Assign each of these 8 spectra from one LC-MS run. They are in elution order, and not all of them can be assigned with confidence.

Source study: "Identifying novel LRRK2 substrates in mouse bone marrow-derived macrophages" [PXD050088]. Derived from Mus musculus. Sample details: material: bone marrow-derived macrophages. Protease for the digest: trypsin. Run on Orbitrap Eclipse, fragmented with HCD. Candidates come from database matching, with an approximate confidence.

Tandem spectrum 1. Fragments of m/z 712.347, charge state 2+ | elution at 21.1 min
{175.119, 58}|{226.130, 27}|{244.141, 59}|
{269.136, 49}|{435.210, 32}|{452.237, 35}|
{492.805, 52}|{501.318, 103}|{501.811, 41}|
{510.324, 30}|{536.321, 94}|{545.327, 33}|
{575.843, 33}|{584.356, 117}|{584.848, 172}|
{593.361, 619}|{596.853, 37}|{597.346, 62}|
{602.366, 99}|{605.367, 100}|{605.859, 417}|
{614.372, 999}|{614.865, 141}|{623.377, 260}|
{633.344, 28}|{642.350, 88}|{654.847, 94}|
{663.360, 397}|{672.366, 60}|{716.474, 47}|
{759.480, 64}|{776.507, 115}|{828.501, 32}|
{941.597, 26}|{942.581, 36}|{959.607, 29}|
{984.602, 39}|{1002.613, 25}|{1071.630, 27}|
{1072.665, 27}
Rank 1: [+304.2071]-GLQRS[+79.9663]RS[+79.9663]R
Probability: 90%
Next best: -
Modified residues: a TMTpro tag on the N-terminus, phosphorylation on S5 and phosphorylation on S7 | Protein match: Serine/arginine repetitive matrix protein 2 (Srrm2, Q8BTI8)
Peaks accounted for:
mz,ion
175.119,y1
244.141,y2-98
492.805,b6-98(2+)
663.360,prec-98(2+)
759.480,b4
828.501,b5-98
984.602,b6-98

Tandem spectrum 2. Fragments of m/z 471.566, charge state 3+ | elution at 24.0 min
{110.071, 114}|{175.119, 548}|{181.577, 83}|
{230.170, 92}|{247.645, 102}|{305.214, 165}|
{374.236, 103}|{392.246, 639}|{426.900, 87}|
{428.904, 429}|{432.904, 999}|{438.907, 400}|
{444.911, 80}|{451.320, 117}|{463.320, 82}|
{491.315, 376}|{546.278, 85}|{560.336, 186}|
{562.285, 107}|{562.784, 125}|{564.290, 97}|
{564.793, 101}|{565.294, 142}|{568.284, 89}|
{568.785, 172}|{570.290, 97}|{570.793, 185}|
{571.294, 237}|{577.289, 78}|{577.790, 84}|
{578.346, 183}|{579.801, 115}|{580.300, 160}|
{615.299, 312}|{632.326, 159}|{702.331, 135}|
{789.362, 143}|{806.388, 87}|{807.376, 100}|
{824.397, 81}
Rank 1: [+304.2071]-SVSSS[+79.9663]SYRR
Probability: 55%
Next best: [+304.2071]-SVSS[+79.9663]SSYRR (30%); [+304.2071]-SVSSSS[+79.9663]YRR (10%)
Localization is not certain.
Protein match: Vimentin (Vim, P20152)
Peaks accounted for, assuming the first:
mz,ion
175.119,y1
247.645,y3(2+)
305.214,intact tag
392.246,b1
438.907,prec-98(3+)
463.320,a2
491.315,b2
560.336,b3-18
564.290,y4-17
578.346,b3
824.397,y7-98

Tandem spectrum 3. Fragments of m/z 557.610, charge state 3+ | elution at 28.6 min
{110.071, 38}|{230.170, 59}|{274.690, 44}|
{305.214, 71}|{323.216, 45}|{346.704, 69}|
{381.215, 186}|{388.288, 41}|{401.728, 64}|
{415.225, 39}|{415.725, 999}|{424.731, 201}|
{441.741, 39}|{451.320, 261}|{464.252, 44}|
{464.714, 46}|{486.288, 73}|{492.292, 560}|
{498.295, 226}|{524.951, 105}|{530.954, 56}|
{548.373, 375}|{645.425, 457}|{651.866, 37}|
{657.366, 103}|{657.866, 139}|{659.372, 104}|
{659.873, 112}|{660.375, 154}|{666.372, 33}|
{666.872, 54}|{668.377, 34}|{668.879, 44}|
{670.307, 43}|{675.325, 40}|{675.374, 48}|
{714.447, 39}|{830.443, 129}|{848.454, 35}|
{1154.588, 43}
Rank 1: [+304.2071]-SRSGS[+79.9663]S[+79.9663]PPK[+304.2071]
Probability: 95%
Next best: -
Modified residues: a TMTpro tag on the N-terminus, phosphorylation on S5, phosphorylation on S6 and a TMTpro tag on K9 | Protein match: Serine/arginine repetitive matrix protein 2 (Srrm2, Q8BTI8)
Peaks accounted for:
mz,ion
274.690,y2(2+)
305.214,intact tag
323.216,y3(2+)
346.704,b4(2+)
381.215,b5-98(2+)
451.320,y1
464.714,b6-98(2+)
524.951,prec-98(3+)
548.373,y2
645.425,y3
675.374,b4-17
714.447,y4-98

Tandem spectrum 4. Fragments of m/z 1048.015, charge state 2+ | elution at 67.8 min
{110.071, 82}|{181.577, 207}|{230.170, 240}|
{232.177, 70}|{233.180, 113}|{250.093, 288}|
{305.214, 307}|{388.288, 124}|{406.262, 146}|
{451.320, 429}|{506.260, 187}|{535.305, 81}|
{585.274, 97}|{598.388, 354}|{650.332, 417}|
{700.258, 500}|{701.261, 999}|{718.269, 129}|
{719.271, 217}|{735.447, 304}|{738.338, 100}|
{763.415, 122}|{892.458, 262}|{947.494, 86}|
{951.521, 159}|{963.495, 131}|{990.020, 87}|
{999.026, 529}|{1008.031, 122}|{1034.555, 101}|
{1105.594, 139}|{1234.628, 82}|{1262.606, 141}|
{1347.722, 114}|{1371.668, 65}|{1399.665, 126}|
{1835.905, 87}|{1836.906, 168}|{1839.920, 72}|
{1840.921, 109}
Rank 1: [+304.2071]-TEDLEAT[+79.9663]SEHFK[+304.2071]
Probability: 90%
Next best: [+304.2071]-TEDLEATS[+79.9663]EHFK[+304.2071] (5%)
Localization is not certain.
Modified residues: a TMTpro tag on the N-terminus, phosphorylation on T7 and a TMTpro tag on K12 | Protein match: Vesicle-associated membrane protein 8 (Vamp8, O70404)
Peaks accounted for, assuming the first:
mz,ion
110.071,immonium H
305.214,intact tag
406.262,b1
451.320,y1
535.305,b2
598.388,y2
650.332,b3
735.447,y3
763.415,b4
892.458,b5
951.521,y5
963.495,b6
999.026,prec-98(2+)
1034.555,y6-98
1105.594,y7-98
1234.628,y8-98
1262.606,b9-98
1347.722,y9-98
1399.665,b10-98

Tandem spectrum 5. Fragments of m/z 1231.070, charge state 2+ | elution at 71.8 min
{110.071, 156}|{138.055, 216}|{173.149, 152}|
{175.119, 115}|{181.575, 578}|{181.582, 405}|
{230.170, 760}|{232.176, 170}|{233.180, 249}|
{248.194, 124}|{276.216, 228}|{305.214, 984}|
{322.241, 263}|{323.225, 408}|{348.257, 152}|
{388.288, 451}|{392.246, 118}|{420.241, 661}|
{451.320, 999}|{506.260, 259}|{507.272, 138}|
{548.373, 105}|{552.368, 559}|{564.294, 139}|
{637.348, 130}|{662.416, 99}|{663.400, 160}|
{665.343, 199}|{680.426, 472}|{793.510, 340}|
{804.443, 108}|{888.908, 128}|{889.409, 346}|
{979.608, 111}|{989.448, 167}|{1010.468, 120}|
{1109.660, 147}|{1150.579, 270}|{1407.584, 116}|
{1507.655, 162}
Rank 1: [+304.2071]-DSGTM[+15.9949]GS[+79.9663]DSDESVIQTK[+304.2071]
Probability: 55%
Next best: [+304.2071]-DSGTM[+15.9949]GSDS[+79.9663]DESVIQTK[+304.2071] (40%)
Localization is not certain.
Protein match: Interferon-induced helicase C domain-containing protein 1 (Ifih1, Q8R5F7)
Peaks accounted for, assuming the first:
mz,ion
305.214,intact tag
392.246,a1
420.241,b1
451.320,y1
507.272,b2
552.368,y2
564.294,b3
637.348,a4
662.416,y3-18
663.400,y3-17
665.343,b4
680.426,y3
793.510,y4
979.608,y6

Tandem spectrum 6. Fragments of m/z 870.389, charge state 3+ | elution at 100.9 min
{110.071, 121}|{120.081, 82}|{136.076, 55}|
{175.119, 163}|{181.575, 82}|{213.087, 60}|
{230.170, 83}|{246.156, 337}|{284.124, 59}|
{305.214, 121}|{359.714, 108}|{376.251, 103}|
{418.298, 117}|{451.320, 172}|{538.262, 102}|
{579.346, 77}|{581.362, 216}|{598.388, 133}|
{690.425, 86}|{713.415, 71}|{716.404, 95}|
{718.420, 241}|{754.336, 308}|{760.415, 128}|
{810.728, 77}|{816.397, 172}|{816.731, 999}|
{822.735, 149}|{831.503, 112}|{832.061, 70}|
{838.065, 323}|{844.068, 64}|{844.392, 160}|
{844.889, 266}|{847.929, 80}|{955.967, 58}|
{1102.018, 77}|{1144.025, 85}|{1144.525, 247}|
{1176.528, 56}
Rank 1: [+304.2071]-AISS[+79.9663]DM[+15.9949]FFGREVDSEYEAR
Probability: 55%
Next best: [+304.2071]-AIS[+79.9663]SDM[+15.9949]FFGREVDSEYEAR (35%)
Localization is not certain.
Protein match: ADP-ribosylation factor GTPase-activating protein 2 (Arfgap2, Q99K28)
Peaks accounted for, assuming the first:
mz,ion
120.081,immonium F
136.076,immonium Y
175.119,y1
246.156,y2
305.214,intact tag
376.251,b1
538.262,y4
754.336,y6
760.415,b5-98

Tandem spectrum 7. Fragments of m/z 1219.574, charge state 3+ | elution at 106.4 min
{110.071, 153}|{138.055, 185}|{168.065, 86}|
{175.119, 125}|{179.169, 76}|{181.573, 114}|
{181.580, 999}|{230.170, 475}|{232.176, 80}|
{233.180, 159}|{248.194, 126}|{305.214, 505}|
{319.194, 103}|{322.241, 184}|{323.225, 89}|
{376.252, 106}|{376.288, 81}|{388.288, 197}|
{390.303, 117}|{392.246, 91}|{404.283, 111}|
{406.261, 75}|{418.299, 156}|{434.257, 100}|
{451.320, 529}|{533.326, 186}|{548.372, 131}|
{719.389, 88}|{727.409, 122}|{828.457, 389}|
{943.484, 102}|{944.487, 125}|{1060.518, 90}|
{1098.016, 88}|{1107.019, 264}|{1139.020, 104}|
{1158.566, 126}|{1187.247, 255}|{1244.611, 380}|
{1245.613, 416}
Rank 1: [+304.2071]-LDGET[+79.9663]ASDSESRAETAPLPTSVDDTPEVLNR
Probability: 25%
Next best: [+304.2071]-LDGETAS[+79.9663]DSESRAETAPLPTSVDDTPEVLNR (25%); [+304.2071]-LDGETASDS[+79.9663]ESRAETAPLPTSVDDTPEVLNR (15%); [+304.2071]-LDGETASDSESRAETAPLPT[+79.9663]SVDDTPEVLNR (10%)
Localization is not certain.
Peaks accounted for, assuming the first:
mz,ion
175.119,y1
305.214,intact tag
390.303,a1
418.299,b1
533.326,b2
719.389,b4
727.409,y6
828.457,y7
943.484,y8
1244.611,y11
1245.613,y11 13C

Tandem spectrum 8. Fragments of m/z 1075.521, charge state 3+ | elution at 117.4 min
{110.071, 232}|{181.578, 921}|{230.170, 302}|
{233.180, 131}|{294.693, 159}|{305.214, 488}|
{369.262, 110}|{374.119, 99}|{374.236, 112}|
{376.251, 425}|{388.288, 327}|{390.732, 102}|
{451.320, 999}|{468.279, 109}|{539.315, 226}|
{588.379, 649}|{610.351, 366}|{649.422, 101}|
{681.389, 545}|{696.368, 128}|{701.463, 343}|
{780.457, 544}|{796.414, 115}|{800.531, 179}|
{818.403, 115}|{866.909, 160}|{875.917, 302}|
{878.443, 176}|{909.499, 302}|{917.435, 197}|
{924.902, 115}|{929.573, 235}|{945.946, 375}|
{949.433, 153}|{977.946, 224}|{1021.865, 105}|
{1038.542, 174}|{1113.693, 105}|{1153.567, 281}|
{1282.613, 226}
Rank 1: [+304.2071]-AYAAVEEDEM[+15.9949]SLS[+79.9663]EGEAIEVIHK[+304.2071]
Probability: 50%
Next best: [+304.2071]-AYAAVEEDEM[+15.9949]S[+79.9663]LSEGEAIEVIHK[+304.2071] (45%)
Localization is not certain.
Protein match: Neutrophil cytosol factor 1 (Ncf1, Q09014)
Peaks accounted for, assuming the first:
mz,ion
110.071,immonium H
294.693,y2(2+)
305.214,intact tag
374.119,EED internal
376.251,b1
451.320,y1
539.315,b2
588.379,y2
610.351,b3
681.389,b4
701.463,y3
780.457,b5
800.531,y4
909.499,b6
929.573,y5
1038.542,b7
1113.693,y7
1153.567,b8
1282.613,b9